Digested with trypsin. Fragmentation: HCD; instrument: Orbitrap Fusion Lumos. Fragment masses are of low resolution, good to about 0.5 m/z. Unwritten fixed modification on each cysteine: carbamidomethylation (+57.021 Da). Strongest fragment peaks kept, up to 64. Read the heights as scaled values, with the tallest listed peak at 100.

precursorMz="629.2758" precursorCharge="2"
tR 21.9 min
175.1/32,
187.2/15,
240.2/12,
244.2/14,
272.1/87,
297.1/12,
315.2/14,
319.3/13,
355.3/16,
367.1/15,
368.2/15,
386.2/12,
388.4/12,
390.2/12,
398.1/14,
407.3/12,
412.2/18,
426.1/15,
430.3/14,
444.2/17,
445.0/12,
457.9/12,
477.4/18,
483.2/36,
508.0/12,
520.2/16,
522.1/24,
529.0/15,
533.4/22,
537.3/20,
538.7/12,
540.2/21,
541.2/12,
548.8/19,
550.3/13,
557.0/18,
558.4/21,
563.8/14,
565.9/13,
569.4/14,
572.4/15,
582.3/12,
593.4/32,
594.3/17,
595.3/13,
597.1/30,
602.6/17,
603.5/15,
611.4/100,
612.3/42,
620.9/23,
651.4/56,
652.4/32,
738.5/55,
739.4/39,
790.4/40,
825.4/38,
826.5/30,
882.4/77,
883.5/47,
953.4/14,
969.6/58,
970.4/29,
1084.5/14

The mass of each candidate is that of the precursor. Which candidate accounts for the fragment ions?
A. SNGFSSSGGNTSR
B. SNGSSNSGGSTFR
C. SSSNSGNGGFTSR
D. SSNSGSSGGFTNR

Final answer: D, SSNSGSSGGFTNR.

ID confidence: 0.99
Fragment assignments: 390.2 -> y3; 537.3 -> y4; 594.3 -> y5; 651.4 -> y6; 738.5 -> y7; 825.4 -> y8; 882.4 -> y9; 969.6 -> y10; 520.2 -> b6; 175.1 -> y1 or b2; 272.1 -> b3-NH3 or y2-NH3; 883.5 -> y9 isotope; 970.4 -> y10 isotope